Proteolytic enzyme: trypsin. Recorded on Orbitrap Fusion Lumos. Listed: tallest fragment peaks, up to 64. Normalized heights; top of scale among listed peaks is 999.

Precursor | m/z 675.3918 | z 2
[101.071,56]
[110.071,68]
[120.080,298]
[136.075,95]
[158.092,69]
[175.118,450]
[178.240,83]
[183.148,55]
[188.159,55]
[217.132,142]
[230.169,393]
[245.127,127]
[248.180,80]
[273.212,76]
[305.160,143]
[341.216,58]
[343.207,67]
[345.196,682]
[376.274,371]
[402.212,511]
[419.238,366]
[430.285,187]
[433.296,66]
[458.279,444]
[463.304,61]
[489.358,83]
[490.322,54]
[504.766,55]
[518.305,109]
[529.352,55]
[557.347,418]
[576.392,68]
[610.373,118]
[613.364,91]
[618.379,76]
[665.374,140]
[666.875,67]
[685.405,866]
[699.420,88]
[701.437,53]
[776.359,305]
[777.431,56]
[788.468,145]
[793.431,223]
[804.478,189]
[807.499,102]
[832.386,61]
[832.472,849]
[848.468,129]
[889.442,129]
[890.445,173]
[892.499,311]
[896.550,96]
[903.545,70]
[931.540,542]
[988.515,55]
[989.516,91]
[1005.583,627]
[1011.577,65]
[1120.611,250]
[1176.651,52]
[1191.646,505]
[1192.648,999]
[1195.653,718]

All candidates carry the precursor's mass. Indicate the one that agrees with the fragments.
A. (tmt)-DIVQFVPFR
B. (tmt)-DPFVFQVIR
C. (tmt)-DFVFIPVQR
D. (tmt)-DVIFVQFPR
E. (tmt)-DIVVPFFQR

Answer A: (tmt)-DIVQFVPFR. b and y ions that find a matching peak: 13 for A, 3 for B, 3 for C, 7 for D and 7 for E.

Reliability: near certain
Labelled peaks: 175.118 (y1), 419.238 (y3), 518.305 (y4), 665.374 (y5), 793.431 (y6), 892.499 (y7), 1005.583 (y8), 345.196 (b1), 458.279 (b2), 557.347 (b3), 685.405 (b4), 832.472 (b5), 931.540 (b6), 158.092 (y1-NH3), 305.160 (y2-NH3), 402.212 (y3-NH3), 430.285 (a2), 529.352 (a3), 804.478 (a5), 903.545 (a6), 666.875 (precursor-NH3^2), 217.132 (internal-PF-CO), 245.127 (internal-PF), 341.216 (internal-IVQ), 101.071 (Q immonium), 120.080 (F immonium), 230.169 (cleaved tag)